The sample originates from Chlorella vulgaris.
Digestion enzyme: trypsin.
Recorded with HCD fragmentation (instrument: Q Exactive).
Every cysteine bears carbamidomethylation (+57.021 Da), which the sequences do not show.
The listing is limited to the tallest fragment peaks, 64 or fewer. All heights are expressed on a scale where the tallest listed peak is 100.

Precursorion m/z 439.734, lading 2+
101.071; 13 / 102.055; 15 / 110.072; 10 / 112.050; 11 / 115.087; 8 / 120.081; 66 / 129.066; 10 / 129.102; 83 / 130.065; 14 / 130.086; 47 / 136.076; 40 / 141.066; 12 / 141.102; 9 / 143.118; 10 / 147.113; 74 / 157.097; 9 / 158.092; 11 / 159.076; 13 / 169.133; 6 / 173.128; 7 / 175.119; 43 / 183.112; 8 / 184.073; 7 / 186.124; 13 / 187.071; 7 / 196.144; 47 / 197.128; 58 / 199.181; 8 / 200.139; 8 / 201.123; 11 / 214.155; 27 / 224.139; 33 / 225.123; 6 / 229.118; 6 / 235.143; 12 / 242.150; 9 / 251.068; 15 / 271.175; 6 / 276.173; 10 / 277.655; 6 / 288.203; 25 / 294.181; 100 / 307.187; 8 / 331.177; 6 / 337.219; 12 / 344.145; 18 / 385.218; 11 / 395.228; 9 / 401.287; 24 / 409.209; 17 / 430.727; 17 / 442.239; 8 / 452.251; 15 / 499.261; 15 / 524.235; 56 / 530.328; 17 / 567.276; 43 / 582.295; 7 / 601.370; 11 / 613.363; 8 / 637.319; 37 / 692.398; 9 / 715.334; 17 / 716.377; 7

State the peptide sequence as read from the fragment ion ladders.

For precursor m/z 439.734 and charge 2+: neutral mass 877.453 Da.

Here is the y series, read from the C-terminus and starting from water plus a proton (19.018):
y1 147.113: +128.095 = K
y2 294.181: +147.068 = F
y3 409.209: +115.028 = D
y4 524.235: +115.026 = D
y5 637.319: +113.084 = L/I
From the last y ion up to MH+: 241.14 = a gap, perhaps L/I + Q

Sequence with mass gaps: {241.14}LDDFK. I and L are not distinguished.

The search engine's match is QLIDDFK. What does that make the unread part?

The gap of 241.14 is QL, calculated 241.143.
Calculated mass 877.455 Da; observed 877.453 Da.

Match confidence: 99%
What each peak is:
| m/z | ion |
|---|---|
| 101.071 | a_1+ |
| 120.081 | Imm-F |
| 129.102 | y_1-H2O+ |
| 130.086 | y_1-NH3+ |
| 147.113 | y_1+ |
| 201.123 | int(ID-CO) |
| 214.155 | a_2+ |
| 224.139 | b_2-H2O+ |
| 225.123 | b_2-NH3+ |
| 229.118 | int(ID) |
| 242.150 | b_2+ |
| 276.173 | y_2-H2O+ |
| 294.181 | y_2+ |
| 344.145 | int(IDD) |
| 409.209 | y_3+ |
| 430.727 | precursor-H2O++ |
| 452.251 | b_4-H2O+ |
| 524.235 | y_4+ |
| 567.276 | b_5-H2O+ |
| 637.319 | y_5+ |
| 715.334 | b_6-NH3+ |